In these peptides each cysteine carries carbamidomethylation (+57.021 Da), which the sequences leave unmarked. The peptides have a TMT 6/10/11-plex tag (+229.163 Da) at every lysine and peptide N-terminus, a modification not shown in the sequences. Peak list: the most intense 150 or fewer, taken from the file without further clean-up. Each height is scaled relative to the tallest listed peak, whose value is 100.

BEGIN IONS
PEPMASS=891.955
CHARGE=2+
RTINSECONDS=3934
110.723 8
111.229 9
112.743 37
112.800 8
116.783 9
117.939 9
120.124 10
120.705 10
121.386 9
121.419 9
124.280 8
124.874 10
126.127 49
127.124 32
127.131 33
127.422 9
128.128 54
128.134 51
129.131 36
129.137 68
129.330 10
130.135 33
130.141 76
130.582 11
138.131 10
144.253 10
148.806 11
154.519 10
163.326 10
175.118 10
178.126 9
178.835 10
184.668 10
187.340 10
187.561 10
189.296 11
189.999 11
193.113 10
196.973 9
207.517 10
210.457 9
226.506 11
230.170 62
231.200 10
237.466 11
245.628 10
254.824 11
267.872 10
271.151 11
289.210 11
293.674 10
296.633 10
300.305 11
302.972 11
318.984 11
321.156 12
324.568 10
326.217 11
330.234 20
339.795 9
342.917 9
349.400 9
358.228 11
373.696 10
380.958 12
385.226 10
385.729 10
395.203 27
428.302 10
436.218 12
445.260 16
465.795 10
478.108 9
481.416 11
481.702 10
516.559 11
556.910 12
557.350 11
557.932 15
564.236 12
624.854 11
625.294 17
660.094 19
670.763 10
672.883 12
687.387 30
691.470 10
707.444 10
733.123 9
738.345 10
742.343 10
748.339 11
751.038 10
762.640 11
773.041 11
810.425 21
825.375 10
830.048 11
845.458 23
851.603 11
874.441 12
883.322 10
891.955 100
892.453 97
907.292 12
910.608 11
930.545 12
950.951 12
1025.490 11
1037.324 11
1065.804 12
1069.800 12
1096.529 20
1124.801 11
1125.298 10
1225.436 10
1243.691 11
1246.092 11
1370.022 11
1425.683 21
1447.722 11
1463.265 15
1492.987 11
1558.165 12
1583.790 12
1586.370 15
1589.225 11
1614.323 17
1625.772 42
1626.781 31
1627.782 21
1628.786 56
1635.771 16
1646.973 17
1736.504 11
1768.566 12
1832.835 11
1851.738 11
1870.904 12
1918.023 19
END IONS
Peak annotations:
y3: 395.203
y5: 625.294
y7: 825.375
y9: 1025.490
y10: 1096.529
y13: 1425.683
b1: 358.228
b2: 445.260
b4: 687.387
b6: 845.458
y2-NH3: 321.156
a1: 330.234
parent++: 891.955
intact tag: 230.170
reporter: 126.127
reporter: 127.124
reporter: 127.131
reporter: 128.128
reporter: 128.134
reporter: 129.131
reporter: 129.137
reporter: 130.135
reporter: 130.141
parent++ iso1: 892.453
Possible identities:
#1 QSLEASLAETEGRY (high, 99%)
Chemical formula: C73[13C]4H124N19[15N]O28
Cleavages seen: 8 of 13
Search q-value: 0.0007
Protein: Keratin, type I cytoskeletal 10 (KRT10, P13645)
Position in protein: 387-400
Organism: Homo sapiens
Order not fixed by the main ion series: L3-E4, A8-E9, T10-E11, G12-Y14

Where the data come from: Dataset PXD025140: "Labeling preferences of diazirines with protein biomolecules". The sample originates from Homo sapiens. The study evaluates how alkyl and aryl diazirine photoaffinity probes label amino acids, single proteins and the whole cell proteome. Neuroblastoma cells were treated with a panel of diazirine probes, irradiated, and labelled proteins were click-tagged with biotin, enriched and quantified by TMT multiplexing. Recorded for this sample: strain: SK-N-SH; material: cells; extract: streptavidin enrichment of probe-labelled proteins, tryptic peptides; fraction: fraction 1. The enzyme used for digestion was trypsin. Fragmentation: HCD; instrument: Orbitrap Fusion.